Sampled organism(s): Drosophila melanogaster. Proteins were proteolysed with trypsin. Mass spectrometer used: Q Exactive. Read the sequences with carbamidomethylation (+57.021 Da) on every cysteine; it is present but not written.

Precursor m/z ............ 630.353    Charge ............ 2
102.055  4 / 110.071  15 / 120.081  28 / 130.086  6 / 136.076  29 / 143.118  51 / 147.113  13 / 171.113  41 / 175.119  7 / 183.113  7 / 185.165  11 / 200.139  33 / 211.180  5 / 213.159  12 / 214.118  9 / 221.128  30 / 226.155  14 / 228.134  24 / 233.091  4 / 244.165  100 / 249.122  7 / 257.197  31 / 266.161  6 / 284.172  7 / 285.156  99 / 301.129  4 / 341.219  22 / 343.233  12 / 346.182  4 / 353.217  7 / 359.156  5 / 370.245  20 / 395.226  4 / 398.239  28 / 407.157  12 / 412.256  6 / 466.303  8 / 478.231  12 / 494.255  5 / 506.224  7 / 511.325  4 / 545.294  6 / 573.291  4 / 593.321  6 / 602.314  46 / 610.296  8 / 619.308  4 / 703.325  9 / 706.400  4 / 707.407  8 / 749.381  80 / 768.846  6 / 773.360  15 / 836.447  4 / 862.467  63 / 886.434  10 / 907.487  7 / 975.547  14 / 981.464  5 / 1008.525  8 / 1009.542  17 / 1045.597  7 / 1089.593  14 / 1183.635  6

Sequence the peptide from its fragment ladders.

From precursor m/z 630.353 and charge 2+, the neutral mass comes to 1258.691 Da.

y ladder from the C-terminus, baseline water + proton = 19.018:
y1 147.113: +128.095 = K
y2 244.165: +97.052 = P
y3 343.233: +99.068 = V
y5 545.294: +202.061 = a gap that could be A + M, or D + S
y6 602.314: +57.020 = G
y7 749.381: +147.067 = F
y8 862.467: +113.086 = L/I
y9 975.547: +113.080 = L/I
y10 1089.593: +114.046 = N
Subtracting the last y ion from MH+: 170.11 = a gap that could be A + V, or G + L/I

Series: b; read from: N-terminus; start: a proton (1.007):
b2 171.113: +170.106 = a gap that could be A + V, or G + L/I
b3 285.156: +114.043 = N
b4 398.239: +113.083 = L/I
b5 511.325: +113.086 = L/I

Putting the steps together: <gap 170.106>NLLFG<gap 202.061>VPK. This is not a full sequence. Any L could be I.

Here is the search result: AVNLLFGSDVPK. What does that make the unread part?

170.106: AV, 170.106 by calculation
202.061: SD, 202.059 by calculation
Its calculated mass is 1258.692 Da, and the precursor gives 1258.691.

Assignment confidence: 99%
Identified fragments:
120.081: F immonium
130.086: y1-NH3
143.118: a2
147.113: y1
171.113: b2
200.139: int. NL-CO
214.118: int. VN
226.155: y2-H2O
228.134: int. NL
244.165: y2
285.156: b3
341.219: int. NLL
343.233: y3
359.156: int. GSDV
370.245: a4
398.239: b4
407.157: int. FGSD
511.325: b5
545.294: y5
602.314: y6
749.381: y7
862.467: y8
975.547: y9
1089.593: y10